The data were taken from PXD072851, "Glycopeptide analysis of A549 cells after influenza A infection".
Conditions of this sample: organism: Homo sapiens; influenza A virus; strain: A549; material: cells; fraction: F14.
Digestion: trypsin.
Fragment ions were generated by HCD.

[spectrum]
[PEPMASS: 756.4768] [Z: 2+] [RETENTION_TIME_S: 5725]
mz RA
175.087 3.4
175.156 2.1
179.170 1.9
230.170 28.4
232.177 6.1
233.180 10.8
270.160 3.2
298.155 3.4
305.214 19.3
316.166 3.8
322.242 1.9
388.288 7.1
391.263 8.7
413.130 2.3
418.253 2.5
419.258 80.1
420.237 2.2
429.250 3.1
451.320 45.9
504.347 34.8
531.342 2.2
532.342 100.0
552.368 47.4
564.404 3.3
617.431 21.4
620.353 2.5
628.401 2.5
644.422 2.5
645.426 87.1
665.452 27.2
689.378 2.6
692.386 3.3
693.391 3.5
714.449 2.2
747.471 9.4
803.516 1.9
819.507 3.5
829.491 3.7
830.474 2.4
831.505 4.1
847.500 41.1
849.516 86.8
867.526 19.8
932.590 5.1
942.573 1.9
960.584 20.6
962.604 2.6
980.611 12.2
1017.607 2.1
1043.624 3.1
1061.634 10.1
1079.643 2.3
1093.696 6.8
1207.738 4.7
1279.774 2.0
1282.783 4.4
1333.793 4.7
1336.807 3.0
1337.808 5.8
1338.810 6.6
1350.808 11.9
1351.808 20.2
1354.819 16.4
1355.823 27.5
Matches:
1) (tmtpro)-NLLW(ox)ITK(tmtpro) (prob. 0.30)
2) (tmtpro)-NLLW(ox)LTK(tmtpro) (prob. 0.30)
3) (tmtpro)-NLIW(ox)LTK(tmtpro) (prob. 0.30)
The I/L forms fit the peaks equally well.
Peaks accounted for (best match): 451.320: y1; 552.368: y2; 665.452: y3; 867.526: y4; 980.611: y5; 1093.696: y6; 419.258: b1; 532.342: b2; 645.426: b3; 847.500: b4; 960.584: b5; 1061.634: b6; 849.516: y4-H2O; 962.604: y5-H2O; 628.401: b3-NH3; 829.491: b4-H2O; 830.474: b4-NH3; 942.573: b5-H2O; 1043.624: b6-H2O; 391.263: a1; 504.347: a2; 617.431: a3; 819.507: a4; 932.590: a5; 747.471: precursor-H2O 2+; 316.166: internal-LW(ox); 429.250: internal-LLW(ox); 305.214: tag ion